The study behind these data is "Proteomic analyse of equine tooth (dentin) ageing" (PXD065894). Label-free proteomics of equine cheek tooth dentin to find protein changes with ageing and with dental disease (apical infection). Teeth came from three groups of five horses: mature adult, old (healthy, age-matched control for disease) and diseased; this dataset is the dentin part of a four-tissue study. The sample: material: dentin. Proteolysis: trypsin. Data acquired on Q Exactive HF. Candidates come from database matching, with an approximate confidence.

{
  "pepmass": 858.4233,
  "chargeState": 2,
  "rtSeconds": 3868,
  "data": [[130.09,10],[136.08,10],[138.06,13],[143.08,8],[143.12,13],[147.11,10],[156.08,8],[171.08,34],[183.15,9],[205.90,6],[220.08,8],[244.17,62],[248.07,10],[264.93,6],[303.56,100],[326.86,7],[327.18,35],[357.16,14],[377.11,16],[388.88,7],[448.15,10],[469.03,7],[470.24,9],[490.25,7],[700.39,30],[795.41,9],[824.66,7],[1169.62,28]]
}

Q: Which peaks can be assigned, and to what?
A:
147.11: y1 +K
490.25: y4 +N[+0.9840]LD
700.39: y6 +PL
1169.62: y10
248.07: b2 +SC[+57.0215]
377.11: b3 +E
448.15: b4 +A
130.09: y1-NH3
220.08: a2
357.16: internal-PVC[+57.0215]
470.24: internal-PVC[+57.0215]L

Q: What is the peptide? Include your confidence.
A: SC[+57.0215]EAVPVC[+57.0215]LPLN[+0.9840]LDK
Confidence: fairly confident

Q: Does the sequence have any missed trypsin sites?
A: None present.

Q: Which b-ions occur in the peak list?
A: b2, b3 and b4.

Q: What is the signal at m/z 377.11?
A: You are looking at b3 at m/z 377.11, which corresponds to the first 3 residues (SCE), charge 1+.

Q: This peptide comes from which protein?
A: Vitamin K-dependent protein S (PROS1, A0A3Q2HAN3), residues 518 to 532.